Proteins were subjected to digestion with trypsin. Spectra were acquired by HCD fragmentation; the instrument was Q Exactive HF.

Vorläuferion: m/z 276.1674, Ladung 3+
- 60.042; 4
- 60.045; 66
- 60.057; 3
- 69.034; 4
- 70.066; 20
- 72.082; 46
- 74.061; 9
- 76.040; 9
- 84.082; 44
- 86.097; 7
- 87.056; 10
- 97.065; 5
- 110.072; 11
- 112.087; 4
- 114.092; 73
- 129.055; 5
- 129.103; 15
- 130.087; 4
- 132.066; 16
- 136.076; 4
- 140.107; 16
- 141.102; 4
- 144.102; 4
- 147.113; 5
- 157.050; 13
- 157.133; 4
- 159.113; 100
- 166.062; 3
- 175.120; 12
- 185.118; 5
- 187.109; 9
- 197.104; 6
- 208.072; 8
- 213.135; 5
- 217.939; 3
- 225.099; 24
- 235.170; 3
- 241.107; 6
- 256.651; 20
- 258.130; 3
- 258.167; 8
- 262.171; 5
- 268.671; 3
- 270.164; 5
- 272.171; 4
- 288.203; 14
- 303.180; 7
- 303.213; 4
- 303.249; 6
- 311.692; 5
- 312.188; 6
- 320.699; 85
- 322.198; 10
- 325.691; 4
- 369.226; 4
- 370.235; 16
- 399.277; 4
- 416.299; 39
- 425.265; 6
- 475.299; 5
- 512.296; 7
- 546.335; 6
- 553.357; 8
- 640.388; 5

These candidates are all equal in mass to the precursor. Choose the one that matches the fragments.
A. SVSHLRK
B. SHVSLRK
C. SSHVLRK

A, which is SVSHLRK. Matching the b and y ions to the spectrum gives 9 for A, 6 for B and 5 for C.

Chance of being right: 99%
Ion assignments: {"a1": 60.045, "V immonium": 72.082, "y1 2+": 74.061, "K-NH3 immonium": 84.082, "L/I immonium": 86.097, "H immonium": 110.072, "R-NH3 immonium": 112.087, "y1-H2O": 129.103, "y1-NH3": 130.087, "y1": 147.113, "a2": 159.113, "b2": 187.109, "int SH-CO": 197.104, "int SH": 225.099, "y4-NH3 2+": 268.671, "p-H2O 3+": 270.164, "y2": 303.213, "y5-H2O 2+": 311.692, "y5-NH3 2+": 312.188, "y5 2+": 320.699, "y6 2+": 370.235, "y3-NH3": 399.277, "y3": 416.299, "y4": 553.357, "y5": 640.388}